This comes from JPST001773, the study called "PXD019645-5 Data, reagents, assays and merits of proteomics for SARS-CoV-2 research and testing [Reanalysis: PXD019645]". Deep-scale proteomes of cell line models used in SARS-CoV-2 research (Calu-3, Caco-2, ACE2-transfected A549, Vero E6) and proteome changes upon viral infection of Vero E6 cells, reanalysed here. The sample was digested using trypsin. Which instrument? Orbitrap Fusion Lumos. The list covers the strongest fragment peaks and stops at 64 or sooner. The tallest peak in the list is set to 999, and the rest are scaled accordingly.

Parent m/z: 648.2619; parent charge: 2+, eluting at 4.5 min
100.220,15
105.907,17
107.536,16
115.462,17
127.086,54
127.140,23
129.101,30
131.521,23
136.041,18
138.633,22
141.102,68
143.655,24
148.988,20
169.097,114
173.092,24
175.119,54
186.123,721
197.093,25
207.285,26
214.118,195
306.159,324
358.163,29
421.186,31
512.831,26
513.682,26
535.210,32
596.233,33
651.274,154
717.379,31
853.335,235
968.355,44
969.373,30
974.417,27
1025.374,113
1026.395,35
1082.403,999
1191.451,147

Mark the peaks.
- 175.119: y1
- 186.123: a2
- 197.093: b2-NH3
- 214.118: b2
- 306.159: y2
- 421.186: y3
- 651.274: y5
- 853.335: y7
- 968.355: y8
- 1025.374: y9
- 1082.403: y10

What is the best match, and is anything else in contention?
NVGGDSDTEDMR
Reliability: 99%
Competing matches: -

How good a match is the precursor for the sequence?
The theoretical m/z is 648.2621, which gives an error of -0.2 ppm.

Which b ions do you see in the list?
b2.

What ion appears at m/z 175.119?
The signal at m/z 175.119 is annotated y1: the last residue (R), charge 1+.